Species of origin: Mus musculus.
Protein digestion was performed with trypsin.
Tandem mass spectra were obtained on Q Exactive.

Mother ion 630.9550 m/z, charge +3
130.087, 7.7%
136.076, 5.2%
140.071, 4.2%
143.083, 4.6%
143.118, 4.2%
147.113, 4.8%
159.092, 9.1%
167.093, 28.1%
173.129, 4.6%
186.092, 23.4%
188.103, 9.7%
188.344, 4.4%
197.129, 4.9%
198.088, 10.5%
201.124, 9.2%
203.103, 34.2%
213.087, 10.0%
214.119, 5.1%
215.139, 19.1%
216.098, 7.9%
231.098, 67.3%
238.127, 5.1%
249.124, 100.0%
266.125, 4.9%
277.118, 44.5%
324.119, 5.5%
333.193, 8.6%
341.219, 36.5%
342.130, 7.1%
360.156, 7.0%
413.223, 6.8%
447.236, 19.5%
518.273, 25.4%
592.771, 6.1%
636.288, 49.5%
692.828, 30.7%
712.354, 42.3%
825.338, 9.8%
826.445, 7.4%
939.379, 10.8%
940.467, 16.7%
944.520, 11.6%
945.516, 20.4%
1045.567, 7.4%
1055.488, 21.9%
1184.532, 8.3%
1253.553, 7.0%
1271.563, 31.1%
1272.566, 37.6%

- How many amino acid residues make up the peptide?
  15 residues long.

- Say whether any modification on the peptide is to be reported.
  Yes. Present: carbamidomethylation on H11.

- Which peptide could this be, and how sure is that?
  FETEISEDDIH[+57.0215]ANWK [highly likely]

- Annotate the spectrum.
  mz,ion
130.087,y1-NH3
147.113,y1
159.092,immonium W
173.129,IS-CO internal
201.124,IS internal
203.103,ET-CO internal
213.087,ET-H2O internal
231.098,ET internal
249.124,a2
266.125,H[+57.0215]A internal
277.118,b2
333.193,y2
360.156,b3-H2O
413.223,y6²⁺
447.236,y3
518.273,y4
592.771,y9²⁺
636.288,y10²⁺
692.828,y11²⁺
712.354,y5
940.467,y7
1055.488,y8
1184.532,y9
1253.553,y10-H2O
1271.563,y10
1272.566,y10+i

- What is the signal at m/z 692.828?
  Ion y11²⁺ is the peak at m/z 692.828: the last 11 residues (ISEDDIHANWK), charge 2+.

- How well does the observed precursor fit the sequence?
  Expected m/z 630.9550; deviation 0.0 ppm.

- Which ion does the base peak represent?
  m/z 249.124 represents a2, namely the first 2 residues (FE), charge 1+, minus CO.

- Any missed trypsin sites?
  No missed sites.